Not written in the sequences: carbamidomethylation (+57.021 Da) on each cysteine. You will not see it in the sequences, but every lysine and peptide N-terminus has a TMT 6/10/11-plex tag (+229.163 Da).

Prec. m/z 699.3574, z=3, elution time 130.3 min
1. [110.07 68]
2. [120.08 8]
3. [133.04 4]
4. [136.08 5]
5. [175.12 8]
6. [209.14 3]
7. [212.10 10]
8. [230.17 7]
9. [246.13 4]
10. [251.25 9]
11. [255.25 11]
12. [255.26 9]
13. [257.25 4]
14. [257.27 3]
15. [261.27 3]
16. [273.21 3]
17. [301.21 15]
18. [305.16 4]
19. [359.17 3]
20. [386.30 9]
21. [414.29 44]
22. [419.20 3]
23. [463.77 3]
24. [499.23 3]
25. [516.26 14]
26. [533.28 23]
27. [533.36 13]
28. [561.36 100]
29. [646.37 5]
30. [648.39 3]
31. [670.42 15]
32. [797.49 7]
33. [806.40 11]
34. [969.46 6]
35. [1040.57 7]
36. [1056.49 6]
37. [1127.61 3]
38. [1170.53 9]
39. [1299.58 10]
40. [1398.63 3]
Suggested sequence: ALFHVENSYCIPNFR
Confidence in the match: confident
Modifications: only the fixed ones | Calculated monoisotopic mass: 2095.0512 Da | Matched intensity: 86% | Precursor neutral mass: 2095.050 Da | Residues whose order the peaks leave open: H4-V5, P12-F14
Assigned peaks: 110.07 = immonium H, 120.08 = immonium F, 133.04 = immonium C(cam), 136.08 = immonium Y, 175.12 = y1, 212.10 = internal PN, 230.17 = intact tag, 273.21 = a1, 301.21 = b1, 305.16 = y2-NH3, 359.17 = internal PNF, 386.30 = a2, 414.29 = b2, 419.20 = y3-NH3, 463.77 = b6(2+), 516.26 = y4-NH3, 533.28 = y4, 533.36 = a3, 561.36 = b3, 646.37 = y5, 797.49 = b5, 806.40 = y6, 969.46 = y7, 1040.57 = b7, 1056.49 = y8, 1127.61 = b8, 1170.53 = y9, 1299.58 = y10

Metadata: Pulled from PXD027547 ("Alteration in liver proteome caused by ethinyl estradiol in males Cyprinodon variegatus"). Material from Cyprinodon variegatus was analysed. Sample details: run type: fraction series; material: liver; sex: male; TMT mix: 5 ethinyl estradiol 100 ng/L pools and 5 solvent control (DMSO) pools; time: 7 days exposure. Proteolysis: trypsin. The measurements were made on LTQ Orbitrap Elite.